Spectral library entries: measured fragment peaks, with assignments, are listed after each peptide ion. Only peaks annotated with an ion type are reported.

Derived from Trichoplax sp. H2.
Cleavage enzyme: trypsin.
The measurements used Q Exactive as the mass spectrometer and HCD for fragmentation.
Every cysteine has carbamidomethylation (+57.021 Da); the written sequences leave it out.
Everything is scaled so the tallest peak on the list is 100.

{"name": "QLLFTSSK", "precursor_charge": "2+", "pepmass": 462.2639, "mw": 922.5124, "mz": [74.061, 84.045, 84.081, 86.097, 101.071, 120.081, 129.102, 130.086, 147.113, 214.155, 216.136, 224.139, 233.164, 234.145, 242.149, 261.158, 321.175, 422.225, 453.258, 484.291, 569.290, 682.370], "y": [4, 11, 19, 100, 13, 42, 22, 10, 12, 10, 2, 9, 13, 10, 2, 3, 6, 14, 18, 3, 11, 5], "annotation": ["immonium T", "immonium Q-NH3", "immonium K-NH3", "immonium L/I", "a1", "immonium F", "y1-H2O", "y1-NH3", "y1", "a2", "y2-H2O", "b2-H2O", "internal LF-CO", "y2", "b2", "internal LF", "y3", "y4", "precursor-H2O++", "b4-H2O", "y5", "y6"]}
Match probability: 99%

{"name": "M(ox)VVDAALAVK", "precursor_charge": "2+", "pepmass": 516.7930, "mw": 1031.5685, "mz": [72.081, 84.081, 86.097, 88.039, 129.102, 130.086, 147.113, 183.113, 219.116, 246.180, 247.111, 317.217, 346.178, 371.193, 572.376, 687.409, 786.471], "y": [74, 16, 100, 3, 20, 7, 15, 7, 61, 4, 17, 8, 10, 3, 10, 15, 21], "annotation": ["immonium V", "immonium K-NH3", "immonium L/I", "immonium D", "y1-H2O", "y1-NH3", "y1", "b2-CH4SO", "a2", "y2", "b2", "y3", "b3", "internal DAAL", "y6", "y7", "y8"]}
Match probability: 99%

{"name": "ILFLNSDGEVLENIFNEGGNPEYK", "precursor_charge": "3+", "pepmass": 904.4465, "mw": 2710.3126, "mz": [199.180, 200.138, 213.159, 215.139, 226.081, 227.102, 227.174, 228.134, 233.164, 243.133, 244.092, 261.159, 262.118, 310.175, 339.165, 357.176, 374.243, 375.201, 390.165, 391.161, 471.243, 487.327, 518.259, 536.269, 650.310, 707.334, 764.355, 843.423, 875.388, 893.399, 971.471, 972.457, 989.492, 1007.440, 1070.545, 1071.525, 1088.556, 1137.489, 1154.508, 1267.590, 1330.676, 1331.669, 1381.630, 1382.644, 1444.722], "y": [42, 19, 8, 8, 24, 22, 54, 11, 17, 30, 28, 14, 11, 42, 5, 27, 39, 14, 13, 8, 9, 12, 10, 100, 8, 19, 63, 4, 10, 26, 8, 10, 27, 59, 4, 20, 47, 13, 82, 8, 8, 9, 8, 9, 9], "annotation": ["a2", "internal LN-CO", "internal VL", "internal LE-CO", "internal EN-H2O", "internal PE", "b2", "internal LN", "internal LF-CO", "internal LE", "internal EN", "internal LF", "internal FN", "y2", "internal LEN-H2O", "internal LEN", "b3", "internal FLN", "internal PEY", "internal FNE", "internal EVLE", "b4", "y4-H2O", "y4", "y5", "y6", "y7", "b8-NH3", "y8-H2O", "y8", "b9-H2O", "b9-NH3", "b9", "y9", "b10-H2O", "b10-NH3", "b10", "y10-NH3", "y10", "y11", "b12", "b12 M+1", "y12", "y12 M+1", "b13"]}
Match probability: 99%

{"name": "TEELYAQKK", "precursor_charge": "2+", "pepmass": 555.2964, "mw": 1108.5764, "mz": [84.045, 84.081, 86.097, 101.071, 102.055, 129.102, 130.086, 136.075, 147.113, 203.102, 231.098, 257.160, 257.197, 259.093, 275.206, 360.140, 474.304, 637.369, 750.447, 879.490], "y": [7, 25, 17, 8, 8, 49, 19, 17, 24, 100, 78, 7, 7, 5, 8, 28, 11, 36, 21, 23], "annotation": ["immonium E-H2O", "immonium K-NH3", "immonium L/I", "immonium Q", "immonium E", "y1-H2O", "y1-NH3", "immonium Y", "y1", "a2", "b2", "internal QK", "y2-H2O", "internal EE", "y2", "b3", "y4", "y5", "y6", "y7"]}
Match probability: 99%

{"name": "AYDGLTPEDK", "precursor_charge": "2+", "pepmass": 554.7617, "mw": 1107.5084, "mz": [84.045, 84.081, 86.097, 88.040, 129.102, 130.087, 136.075, 147.113, 207.112, 235.107, 262.139, 488.232, 589.280, 759.389, 874.405], "y": [6, 26, 100, 6, 59, 8, 90, 18, 90, 7, 8, 25, 7, 19, 6], "annotation": ["immonium E-H2O", "immonium K-NH3", "immonium L/I", "immonium D", "y1-H2O", "y1-NH3", "immonium Y", "y1", "a2", "b2", "y2", "y4", "y5", "y7", "y8"]}
Match probability: 99%